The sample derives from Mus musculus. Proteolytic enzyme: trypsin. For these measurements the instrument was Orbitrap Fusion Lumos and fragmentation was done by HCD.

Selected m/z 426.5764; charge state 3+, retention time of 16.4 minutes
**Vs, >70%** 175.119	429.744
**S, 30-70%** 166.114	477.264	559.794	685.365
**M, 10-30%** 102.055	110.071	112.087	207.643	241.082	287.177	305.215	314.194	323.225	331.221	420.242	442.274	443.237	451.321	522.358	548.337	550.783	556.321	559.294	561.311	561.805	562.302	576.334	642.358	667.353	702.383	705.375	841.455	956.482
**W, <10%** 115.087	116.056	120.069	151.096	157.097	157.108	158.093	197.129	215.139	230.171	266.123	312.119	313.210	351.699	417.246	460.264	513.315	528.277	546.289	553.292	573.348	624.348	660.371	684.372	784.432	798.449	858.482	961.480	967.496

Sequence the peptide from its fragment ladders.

Since the precursor at m/z 426.5764 has charge 3+, its neutral mass is 1276.707 Da.

From the C-terminus, the y series, with water plus one proton (19.018) as its origin:
y1 175.119: +156.101 = R
y2 331.221: +156.102 = R
y3 460.264: +129.043 = E
y4 573.348: +113.084 = L/I
y 858.482: +285.134 = a mass that would fit E + R, or V + W
Final y -> MH+: 419.23 = D with the terminal +304.21

b series read N-terminus first; origin at a proton (1.007):
b1 420.242: +419.235 = D with the terminal +304.21
b2 477.264: +57.022 = G
b3 576.334: +99.070 = V
b4 705.375: +129.041 = E

This spectrum was matched to [TMTpro]-DGVEIERR, which has a computed mass of 1276.706 Da. The masses do not tell L from I, so that choice is not read from the ladders.

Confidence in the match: 99%
Identified fragments: 102.055: Imm-E, 112.087: Imm-R-NH3, 157.097: int. GV, 157.108: y1-H2O+, 158.093: y1-NH3+, 166.114: y2++, 175.119: y1+, 287.177: y4++, 305.215: cleaved tag, 313.210: y2-H2O+, 314.194: y2-NH3+, 331.221: y2+, 351.699: y5++, 420.242: b1+, 429.744: y7++, 443.237: y3-NH3+, 460.264: y3+, 477.264: b2+, 528.277: int. EIER, 548.337: a3+, 556.321: y4-NH3+, 573.348: y4+, 576.334: b3+, 685.365: y5-NH3+, 705.375: b4+, 784.432: y6-NH3+, 841.455: y7-NH3+, 858.482: y7+